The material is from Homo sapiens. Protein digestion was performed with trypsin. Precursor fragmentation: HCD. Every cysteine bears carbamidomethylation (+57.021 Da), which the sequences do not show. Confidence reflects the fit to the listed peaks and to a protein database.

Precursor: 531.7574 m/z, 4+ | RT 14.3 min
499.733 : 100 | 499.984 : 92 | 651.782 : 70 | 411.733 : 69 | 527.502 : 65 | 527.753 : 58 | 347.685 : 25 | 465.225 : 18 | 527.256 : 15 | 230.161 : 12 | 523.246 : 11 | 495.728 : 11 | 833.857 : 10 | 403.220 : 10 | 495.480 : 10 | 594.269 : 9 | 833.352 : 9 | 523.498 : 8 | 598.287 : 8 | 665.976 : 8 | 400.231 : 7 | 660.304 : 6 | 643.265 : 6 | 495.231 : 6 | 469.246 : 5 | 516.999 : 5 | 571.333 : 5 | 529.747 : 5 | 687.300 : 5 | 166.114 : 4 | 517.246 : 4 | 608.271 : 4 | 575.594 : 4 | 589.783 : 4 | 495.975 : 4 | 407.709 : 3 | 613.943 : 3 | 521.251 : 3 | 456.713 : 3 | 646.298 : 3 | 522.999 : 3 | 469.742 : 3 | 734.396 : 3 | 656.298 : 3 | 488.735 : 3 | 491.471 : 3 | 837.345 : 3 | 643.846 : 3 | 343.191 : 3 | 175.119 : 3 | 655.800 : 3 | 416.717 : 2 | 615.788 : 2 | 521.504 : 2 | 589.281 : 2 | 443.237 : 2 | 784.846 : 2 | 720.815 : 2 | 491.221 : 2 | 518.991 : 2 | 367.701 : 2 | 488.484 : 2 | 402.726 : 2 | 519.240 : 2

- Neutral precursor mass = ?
  The calculation (m/z − 1.00728) × 4 returns 2123.000 Da.

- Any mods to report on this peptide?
  No modifications to list.

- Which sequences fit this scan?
  1. KRDREEDEEDAYERRK (0.99)

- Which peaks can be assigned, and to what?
  y3(2+) at 230.16, y6(2+) at 411.73, y7(2+) at 469.25, y9(2+) at 598.29, y10(2+) at 655.80, y12(2+) at 784.85, y13(3+) at 575.59, y14(3+) at 613.94, y15(3+) at 665.98, y15(4+) at 499.73, b3 at 400.23, b5(2+) at 343.19, b6(2+) at 407.71, b7(2+) at 465.23, b8(2+) at 529.75, b9(2+) at 594.27, b10(2+) at 651.78, b11(2+) at 687.30, b13(2+) at 833.35, y4-NH3 at 571.33, y5-NH3 at 734.40, y5-NH3(2+) at 367.70, y6-H2O(2+) at 402.73, y6-NH3(2+) at 403.22, y9-H2O(2+) at 589.28, b7-NH3(2+) at 456.71, b10-NH3(2+) at 643.27, parent-H2O(4+) at 527.26, parent-NH3(4+) at 527.50, y15(4+) isotope at 499.98, parent-NH3(4+) isotope at 527.75, y10(2+) isotope at 656.30, b13(2+) isotope at 833.86